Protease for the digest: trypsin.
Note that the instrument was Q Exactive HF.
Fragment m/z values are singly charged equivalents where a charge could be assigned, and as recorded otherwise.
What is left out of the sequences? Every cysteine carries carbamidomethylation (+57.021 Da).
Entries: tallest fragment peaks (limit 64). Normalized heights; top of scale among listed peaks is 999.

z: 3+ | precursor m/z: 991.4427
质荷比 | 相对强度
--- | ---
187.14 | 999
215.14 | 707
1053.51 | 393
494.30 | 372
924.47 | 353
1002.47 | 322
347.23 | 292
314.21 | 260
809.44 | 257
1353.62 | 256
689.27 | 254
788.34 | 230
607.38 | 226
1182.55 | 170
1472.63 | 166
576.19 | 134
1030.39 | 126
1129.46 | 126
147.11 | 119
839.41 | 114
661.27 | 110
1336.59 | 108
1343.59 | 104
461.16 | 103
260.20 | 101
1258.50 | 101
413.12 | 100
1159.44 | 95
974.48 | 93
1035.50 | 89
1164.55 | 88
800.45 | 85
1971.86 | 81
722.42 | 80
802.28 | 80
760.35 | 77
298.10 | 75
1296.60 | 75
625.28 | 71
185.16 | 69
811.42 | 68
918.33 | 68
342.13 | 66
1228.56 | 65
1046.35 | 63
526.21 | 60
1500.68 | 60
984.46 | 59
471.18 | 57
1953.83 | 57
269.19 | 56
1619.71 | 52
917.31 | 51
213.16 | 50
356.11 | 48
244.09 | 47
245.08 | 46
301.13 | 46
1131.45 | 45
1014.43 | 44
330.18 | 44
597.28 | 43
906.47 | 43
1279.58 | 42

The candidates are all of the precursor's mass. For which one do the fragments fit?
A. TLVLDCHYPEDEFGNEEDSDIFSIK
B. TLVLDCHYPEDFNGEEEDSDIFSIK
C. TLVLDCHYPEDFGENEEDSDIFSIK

A, which is TLVLDCHYPEDEFGNEEDSDIFSIK. Matched b and y fragment ions: 21 for A, 16 for B and 17 for C.

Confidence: 0.99
Peak identities: a2 (187.14) | b2 (215.14) | y9 (1053.51) | y4 (494.30) | y8 (924.47) | b8 (1002.47) | y3 (347.23) | b3 (314.21) | y7 (809.44) | y12 (1353.62) | y5 (607.38) | y10 (1182.55) | b12 (1472.63) | int(DCHY) (576.19) | y1 (147.11) | b7 (839.41) | y12-NH3 (1336.59) | b11 (1343.59) | int(CHY) (461.16) | y2 (260.20) | int(DCH) (413.12) | a8 (974.48) | y9-H2O (1035.50) | y10-H2O (1164.55) | y6 (722.42) | int(CH) (298.10) | y11 (1296.60) | int(LV-CO) (185.16) | int(PED) (342.13) | b10 (1228.56) | int(LDCH) (526.21) | y13 (1500.68) | b8-H2O (984.46) | int(PEDE) (471.18) | y17-NH3 (1953.83) | b13 (1619.71) | int(LV) (213.16) | int(NE) (244.09) | int(ED) (245.08) | int(HY) (301.13) | y11-NH3 (1279.58)